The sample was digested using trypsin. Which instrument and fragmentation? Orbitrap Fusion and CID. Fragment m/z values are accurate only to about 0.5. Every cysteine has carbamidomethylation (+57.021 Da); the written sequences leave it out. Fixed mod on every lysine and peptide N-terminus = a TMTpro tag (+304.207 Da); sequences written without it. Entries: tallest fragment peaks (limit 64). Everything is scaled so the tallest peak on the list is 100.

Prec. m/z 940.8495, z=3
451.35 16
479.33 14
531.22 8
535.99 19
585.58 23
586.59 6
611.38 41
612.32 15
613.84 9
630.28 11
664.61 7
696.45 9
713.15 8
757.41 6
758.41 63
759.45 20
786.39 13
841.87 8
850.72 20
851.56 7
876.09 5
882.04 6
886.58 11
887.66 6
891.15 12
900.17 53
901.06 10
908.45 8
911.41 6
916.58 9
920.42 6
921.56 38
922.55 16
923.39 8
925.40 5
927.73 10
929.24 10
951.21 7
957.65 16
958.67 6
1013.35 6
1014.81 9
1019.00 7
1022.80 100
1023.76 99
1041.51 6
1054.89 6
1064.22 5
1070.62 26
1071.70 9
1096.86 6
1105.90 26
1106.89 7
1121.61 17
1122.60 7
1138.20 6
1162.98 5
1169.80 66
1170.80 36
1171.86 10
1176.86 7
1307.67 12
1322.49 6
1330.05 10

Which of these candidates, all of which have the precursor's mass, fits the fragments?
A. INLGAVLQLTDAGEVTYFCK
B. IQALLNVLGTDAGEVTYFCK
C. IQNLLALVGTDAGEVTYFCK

C
Compare the matched b and y ions: 7 for A, 10 for B and 13 for C.

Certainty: 99%
Peak identities: 451.35 (y1); 479.33 (b6++); 535.99 (b7++); 585.58 (b8++); 611.38 (y2); 612.32 (y2 iso1); 664.61 (b10++); 713.15 (b11-H2O++); 757.41 (b12++); 758.41 (y3); 759.45 (y3 iso1); 786.39 (b13++); 850.72 (b14++); 876.09 (y13++); 886.58 (b5); 887.66 (b5 iso1); 891.15 (b15-H2O++); 900.17 (b15++); 921.56 (y4); 922.55 (y4 iso1); 957.65 (b6); 958.67 (b6 iso1); 1070.62 (b7); 1071.70 (b7 iso1); 1105.90 (b18++); 1121.61 (y6); 1122.60 (y6 iso1); 1138.20 (y18++); 1169.80 (b8); 1170.80 (b8 iso1); 1307.67 (y8)